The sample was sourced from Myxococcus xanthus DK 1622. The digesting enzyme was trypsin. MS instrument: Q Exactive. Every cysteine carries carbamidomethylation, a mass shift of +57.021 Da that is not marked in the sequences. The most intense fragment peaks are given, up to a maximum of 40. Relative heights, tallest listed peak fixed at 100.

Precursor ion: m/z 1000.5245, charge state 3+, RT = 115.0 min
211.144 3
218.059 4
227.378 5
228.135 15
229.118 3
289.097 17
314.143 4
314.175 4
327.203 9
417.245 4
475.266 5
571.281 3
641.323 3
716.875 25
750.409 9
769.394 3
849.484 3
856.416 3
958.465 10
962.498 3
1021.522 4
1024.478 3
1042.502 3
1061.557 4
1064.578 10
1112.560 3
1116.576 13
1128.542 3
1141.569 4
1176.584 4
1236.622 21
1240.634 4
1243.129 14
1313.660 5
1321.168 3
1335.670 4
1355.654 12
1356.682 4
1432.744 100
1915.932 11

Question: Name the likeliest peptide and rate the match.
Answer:
1. NLVEGQQSWVVDLVPVGDSQVAYVLER (confidence 99%)

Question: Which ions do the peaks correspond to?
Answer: 228.14: b2+ | 229.12: internal-VE | 327.20: b3+ | 417.25: y3+ | 641.32: b6+ | 716.88: y13++ | 750.41: y6+ | 769.39: b7+ | 849.48: y7+ | 856.42: b8+ | 1024.48: b9-H2O+ | 1042.50: b9+ | 1064.58: y9+ | 1141.57: b10+ | 1236.62: y11+ | 1240.63: b11+ | 1355.65: b12+ | 1432.74: y13+